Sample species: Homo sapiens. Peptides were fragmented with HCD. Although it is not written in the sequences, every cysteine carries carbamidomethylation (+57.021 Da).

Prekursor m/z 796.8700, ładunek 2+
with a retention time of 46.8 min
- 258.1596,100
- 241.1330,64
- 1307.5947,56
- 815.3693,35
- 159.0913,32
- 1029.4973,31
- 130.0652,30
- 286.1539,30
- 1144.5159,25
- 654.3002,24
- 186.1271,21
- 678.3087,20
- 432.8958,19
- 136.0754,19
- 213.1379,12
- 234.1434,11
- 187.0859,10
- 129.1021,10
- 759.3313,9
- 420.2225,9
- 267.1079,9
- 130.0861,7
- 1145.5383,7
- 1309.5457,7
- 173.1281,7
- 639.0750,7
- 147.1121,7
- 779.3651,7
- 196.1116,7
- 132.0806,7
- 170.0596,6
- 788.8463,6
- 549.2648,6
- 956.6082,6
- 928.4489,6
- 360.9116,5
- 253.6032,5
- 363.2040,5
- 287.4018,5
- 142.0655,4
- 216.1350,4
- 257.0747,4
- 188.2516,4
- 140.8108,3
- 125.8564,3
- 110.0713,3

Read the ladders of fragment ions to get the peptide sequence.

Neutral mass 1591.725 Da (precursor m/z 796.8700, 2+).

Beginning at water plus a proton (19.018), read the y ions from the C-terminus:
y1 147.1121: +128.0943 = K
y2 234.1434: +87.0313 = S
y3 420.2225: +186.0791 = W
y4 549.2648: +129.0423 = E
y5 678.3087: +129.0439 = E
y6 815.3693: +137.0606 = H
y7 928.4489: +113.0796 = L/I
y8 1029.4973: +101.0484 = T
y9 1144.5159: +115.0186 = D
y10 1307.5947: +163.0788 = Y
From the last y ion to the intact peptide (MH+): 285.14 = a gap that fits E + R, or V + W (order open)

Putting the steps together: <gap 285.14>YDTLHEEWSK. This is not a full sequence. Read L as L or I.

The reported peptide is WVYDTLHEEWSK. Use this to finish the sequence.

285.14: WV, 285.148 by calculation
Total: 1591.731 Da calculated, 1591.725 Da from the precursor.

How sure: near certain
Fragment assignments: 110.0713 imm H, 129.1021 y1-H2O, 130.0861 y1-NH3, 136.0754 imm Y, 147.1121 y1, 159.0913 imm W, 216.1350 y2-H2O, 234.1434 y2, 258.1596 a2, 267.1079 int HE, 286.1539 b2, 420.2225 y3, 549.2648 y4, 654.3002 y10(2+), 678.3087 y5, 815.3693 y6, 928.4489 y7, 1029.4973 y8, 1144.5159 y9, 1307.5947 y10